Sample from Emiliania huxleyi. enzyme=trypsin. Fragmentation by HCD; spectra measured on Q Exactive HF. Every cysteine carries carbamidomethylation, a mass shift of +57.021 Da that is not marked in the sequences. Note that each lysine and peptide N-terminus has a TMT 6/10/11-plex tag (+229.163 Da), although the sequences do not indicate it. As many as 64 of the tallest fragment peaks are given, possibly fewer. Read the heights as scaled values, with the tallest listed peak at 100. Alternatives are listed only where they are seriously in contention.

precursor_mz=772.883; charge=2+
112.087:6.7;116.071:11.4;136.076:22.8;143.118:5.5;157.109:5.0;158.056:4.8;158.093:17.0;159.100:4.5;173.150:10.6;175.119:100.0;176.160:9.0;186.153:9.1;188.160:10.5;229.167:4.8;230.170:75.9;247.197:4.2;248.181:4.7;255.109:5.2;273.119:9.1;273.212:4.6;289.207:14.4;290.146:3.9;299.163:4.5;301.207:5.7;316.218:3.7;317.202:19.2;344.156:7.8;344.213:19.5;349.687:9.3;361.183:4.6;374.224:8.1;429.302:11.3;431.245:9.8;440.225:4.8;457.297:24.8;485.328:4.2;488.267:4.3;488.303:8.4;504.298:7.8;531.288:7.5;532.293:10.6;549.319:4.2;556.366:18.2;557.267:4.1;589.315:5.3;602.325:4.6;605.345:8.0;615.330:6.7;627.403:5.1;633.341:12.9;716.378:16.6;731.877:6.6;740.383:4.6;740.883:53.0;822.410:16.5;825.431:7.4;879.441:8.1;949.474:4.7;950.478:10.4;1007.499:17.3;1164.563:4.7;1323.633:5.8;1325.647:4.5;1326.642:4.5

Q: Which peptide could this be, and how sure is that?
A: SGGTTM[+15.9949]YAGIADR
Reliability: very strong, 99%

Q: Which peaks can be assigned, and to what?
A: 175.119 = y1, 290.146 = y2, 361.183 = y3, 531.288 = y5, 602.325 = y6, 317.202 = b1, 374.224 = b2, 431.245 = b3, 532.293 = b4, 633.341 = b5, 157.109 = y1-H2O, 158.093 = y1-NH3, 273.119 = y2-NH3, 344.156 = y3-NH3, 949.474 = y9-CH4SO, 1164.563 = y12-CH4SO, 615.330 = b5-H2O, 716.378 = b6-CH4SO, 879.441 = b7-CH4SO, 950.478 = b8-CH4SO, 1007.499 = b9-CH4SO, 289.207 = a1, 504.298 = a4, 605.345 = a5, 740.883 = precursor-CH4SO(2+), 112.087 = immonium R-NH3, 136.076 = immonium Y, 230.170 = cleaved tag

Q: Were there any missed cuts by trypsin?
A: Missed cleavages: none.